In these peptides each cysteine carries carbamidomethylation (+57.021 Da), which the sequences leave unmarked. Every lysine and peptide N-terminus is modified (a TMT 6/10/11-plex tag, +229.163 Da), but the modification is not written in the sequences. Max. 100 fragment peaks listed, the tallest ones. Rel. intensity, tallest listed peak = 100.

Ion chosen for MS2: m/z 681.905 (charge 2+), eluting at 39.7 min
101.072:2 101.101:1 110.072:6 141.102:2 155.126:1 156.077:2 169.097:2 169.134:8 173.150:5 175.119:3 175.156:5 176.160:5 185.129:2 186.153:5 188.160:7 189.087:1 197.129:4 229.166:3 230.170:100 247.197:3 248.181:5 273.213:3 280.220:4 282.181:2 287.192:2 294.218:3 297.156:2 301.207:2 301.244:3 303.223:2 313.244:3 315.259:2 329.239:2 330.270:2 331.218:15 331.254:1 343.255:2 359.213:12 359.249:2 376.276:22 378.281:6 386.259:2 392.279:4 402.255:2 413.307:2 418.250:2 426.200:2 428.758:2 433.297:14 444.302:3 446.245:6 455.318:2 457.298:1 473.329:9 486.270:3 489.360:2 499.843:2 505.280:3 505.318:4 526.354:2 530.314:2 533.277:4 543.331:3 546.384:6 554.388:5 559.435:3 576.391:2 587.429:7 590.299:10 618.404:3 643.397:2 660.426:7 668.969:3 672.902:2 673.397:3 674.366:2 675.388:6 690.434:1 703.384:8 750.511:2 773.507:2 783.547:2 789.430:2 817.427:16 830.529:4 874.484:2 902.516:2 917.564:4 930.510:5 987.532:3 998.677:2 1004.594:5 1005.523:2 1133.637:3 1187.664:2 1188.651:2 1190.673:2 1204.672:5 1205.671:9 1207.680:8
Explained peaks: 376.276 = y1 | 433.297 = y2 | 546.384 = y3 | 660.426 = y4 | 773.507 = y5 | 830.529 = y6 | 917.564 = y7 | 1004.594 = y8 | 359.213 = b1 | 446.245 = b2 | 533.277 = b3 | 590.299 = b4 | 703.384 = b5 | 817.427 = b6 | 930.510 = b7 | 987.532 = b8 | 359.249 = y1-NH3 | 643.397 = y4-NH3 | 331.218 = a1 | 418.250 = a2 | 505.280 = a3 | 675.388 = a5 | 789.430 = a6 | 902.516 = a7 | 672.902 = precursor-H2O++ | 673.397 = precursor-NH3++ | 230.170 = whole tag
Best hit: ESSGLNLGK (99%)
Modifications: only the fixed ones
Calculated monoisotopic mass: 1361.7920 Da
Explained intensity: 54%
Backbone bonds with an ion: 8 of 8
Protein's organism: Mus musculus
Residues the ladder does not order: none

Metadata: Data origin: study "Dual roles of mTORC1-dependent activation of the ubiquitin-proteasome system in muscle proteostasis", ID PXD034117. The sample analysed here came from Mus musculus. Sample conditions: material: skeletal muscle. The digesting enzyme was trypsin. Spectra were acquired on Q Exactive HF.